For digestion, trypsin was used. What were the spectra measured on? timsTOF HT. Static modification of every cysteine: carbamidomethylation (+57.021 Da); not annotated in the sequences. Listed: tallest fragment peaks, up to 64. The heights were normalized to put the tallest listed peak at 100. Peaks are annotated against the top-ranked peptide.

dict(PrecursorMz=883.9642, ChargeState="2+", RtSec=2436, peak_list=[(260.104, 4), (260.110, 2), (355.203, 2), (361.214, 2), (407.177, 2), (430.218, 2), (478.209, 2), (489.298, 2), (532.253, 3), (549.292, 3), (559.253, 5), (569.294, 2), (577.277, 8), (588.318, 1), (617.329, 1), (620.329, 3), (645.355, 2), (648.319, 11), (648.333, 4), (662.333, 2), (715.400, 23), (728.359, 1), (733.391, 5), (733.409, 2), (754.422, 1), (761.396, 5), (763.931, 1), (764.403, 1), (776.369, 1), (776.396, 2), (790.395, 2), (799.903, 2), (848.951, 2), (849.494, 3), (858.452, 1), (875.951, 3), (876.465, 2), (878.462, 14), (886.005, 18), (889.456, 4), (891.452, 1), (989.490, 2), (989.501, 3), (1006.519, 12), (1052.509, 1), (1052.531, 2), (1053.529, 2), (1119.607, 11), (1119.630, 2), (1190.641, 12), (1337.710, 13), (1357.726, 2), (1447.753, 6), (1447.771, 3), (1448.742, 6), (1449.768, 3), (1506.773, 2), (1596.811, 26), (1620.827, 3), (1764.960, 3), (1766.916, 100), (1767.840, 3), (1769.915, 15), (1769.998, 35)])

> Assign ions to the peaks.
361.214	y3
407.177	int. MQF
430.218	b4
478.209	int. MQFA
489.298	y4
569.294	int. PEKVD
577.277	b5
648.319	b6
715.400	y6
733.391	y12++
733.409	a7
761.396	b7
790.395	y13-NH3++
878.462	y7
889.456	b8
989.490	y8-NH3
1006.519	y8
1052.531	b9
1053.529	b9 isotope
1119.607	y9
1190.641	y10
1337.710	y11
1447.753	y12-H2O
1448.742	y12-NH3
1596.811	y13
1620.827	b14
1766.916	parent

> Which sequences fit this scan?
AVMQFAIQYPEKVDK
Assignment confidence: 99%

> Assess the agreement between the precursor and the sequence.
We calculate m/z 883.9609, so the error is +3.7 ppm.